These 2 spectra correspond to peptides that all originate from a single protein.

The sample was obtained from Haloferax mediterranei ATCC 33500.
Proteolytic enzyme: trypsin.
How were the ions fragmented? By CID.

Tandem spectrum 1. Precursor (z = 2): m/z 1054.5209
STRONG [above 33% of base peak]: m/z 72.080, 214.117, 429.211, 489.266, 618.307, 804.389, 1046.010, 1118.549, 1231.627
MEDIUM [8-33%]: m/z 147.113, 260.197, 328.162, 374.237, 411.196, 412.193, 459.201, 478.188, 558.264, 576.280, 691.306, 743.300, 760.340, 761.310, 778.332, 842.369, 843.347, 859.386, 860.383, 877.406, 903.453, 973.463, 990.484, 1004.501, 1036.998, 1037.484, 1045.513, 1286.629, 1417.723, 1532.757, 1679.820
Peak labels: [(147.113, "y1+ +K"), (260.197, "y2+ +L"), (374.237, "y3+ +N"), (489.266, "y4+ +D"), (618.307, "y5+ +E"), (804.389, "y6+ +W"), (903.453, "y7+ +V"), (1004.501, "y8+ +T"), (1118.549, "y9+ +N"), (1231.627, "y10+ +L"), (1417.723, "y12+ +SV"), (1532.757, "y13+ +D"), (1679.820, "y14+ +F"), (214.117, "b2+ +VN"), (328.162, "b3+ +N"), (429.211, "b4+ +T"), (576.280, "b5+ +F"), (691.306, "b6+ +D"), (778.332, "b7+ +S"), (877.406, "b8+ +V"), (990.484, "b9+ +L"), (411.196, "b4-H2O+"), (558.264, "b5-H2O+"), (760.340, "b7-H2O+"), (761.310, "b7-NH3+"), (859.386, "b8-H2O+"), (860.383, "b8-NH3+"), (973.463, "b9-NH3+"), (1286.629, "b12-H2O+"), (1045.513, "p-H2O++"), (1046.010, "p-NH3++"), (72.080, "imm(V)")]
Assignment: VNNTFDSVLNTVWEDNLK [0.99]

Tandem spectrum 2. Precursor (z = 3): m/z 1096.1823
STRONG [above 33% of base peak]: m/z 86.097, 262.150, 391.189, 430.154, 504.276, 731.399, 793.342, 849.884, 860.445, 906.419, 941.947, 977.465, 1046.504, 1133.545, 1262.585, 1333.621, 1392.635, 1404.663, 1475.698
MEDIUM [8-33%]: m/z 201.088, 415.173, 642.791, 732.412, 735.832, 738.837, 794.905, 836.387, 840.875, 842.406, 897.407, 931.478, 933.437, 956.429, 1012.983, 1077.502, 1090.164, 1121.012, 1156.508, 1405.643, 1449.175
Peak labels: [(262.150, "y2+ +SR"), (391.189, "y3+ +E"), (504.276, "y4+ +L"), (731.399, "y6+ +NI"), (860.445, "y7+ +E"), (931.478, "y8+ +A"), (1046.504, "y9+ +D"), (1133.545, "y10+ +S"), (1262.585, "y11+ +E"), (1333.621, "y12+ +A"), (1404.663, "y13+ +A"), (1475.698, "y14+ +A"), (794.905, "y15++ +I"), (201.088, "b2+ +AE"), (842.406, "b7+"), (1156.508, "b10+ +GQE"), (642.791, "b11++ +Q"), (735.832, "b13++ +AD"), (793.342, "b14++ +D"), (849.884, "b15++ +I"), (906.419, "b16++ +I"), (941.947, "b17++ +A"), (977.465, "b18++ +A"), (1012.983, "b19++ +A"), (1077.502, "b20++ +E"), (1121.012, "b21++ +S"), (840.875, "b15-H2O++"), (897.407, "b16-H2O++"), (933.437, "b17-NH3++"), (1090.164, "p-H2O+++"), (430.154, "DGQE internal"), (86.097, "imm(L/I)")]
Assignment: AEEIRQDGQEQADDIIAAAESDAENILESR [0.99]

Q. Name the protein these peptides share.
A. A-type ATP synthase subunit E (atpE, I3R1C8).

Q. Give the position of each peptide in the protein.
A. AEEIRQDGQEQADDIIAAAESDAENILESR (18-47), VNNTFDSVLNTVWEDNLK (167-184).

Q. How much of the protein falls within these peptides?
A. 48 of the 194 residues, or 25%.